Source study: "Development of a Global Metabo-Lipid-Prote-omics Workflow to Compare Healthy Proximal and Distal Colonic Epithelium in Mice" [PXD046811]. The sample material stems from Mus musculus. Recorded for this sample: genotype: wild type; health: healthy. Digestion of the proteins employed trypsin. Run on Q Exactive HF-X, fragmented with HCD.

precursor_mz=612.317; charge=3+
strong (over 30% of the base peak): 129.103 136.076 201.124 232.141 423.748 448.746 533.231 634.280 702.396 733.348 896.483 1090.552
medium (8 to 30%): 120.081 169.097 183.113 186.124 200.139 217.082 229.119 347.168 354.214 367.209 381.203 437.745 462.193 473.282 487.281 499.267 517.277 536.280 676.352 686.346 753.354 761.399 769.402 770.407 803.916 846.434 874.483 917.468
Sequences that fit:
1. EVPAGKYPFIVTADDGR, 99%
PTMs: none
Matched intensity: 55%
Cleavages seen: 9 of 16
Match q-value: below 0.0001
Order not shown by the fragments: E1-V2, P3-Y7, P8-F9, G16-R17
Marked peaks: immonium F 120.081; immonium Y 136.076; internal-PA 169.097; internal-GK 186.124; a_2 201.124; b_2 229.119; y_2 232.141; y_3 347.168; internal-PAGK 354.214; y_4 462.193; internal-PAGKY 517.277; y_5 533.231; y_15(3+) 536.280; y_6 634.280; y_7 733.348; y_15(2+) 803.916; y_8 846.434; y_10 1090.552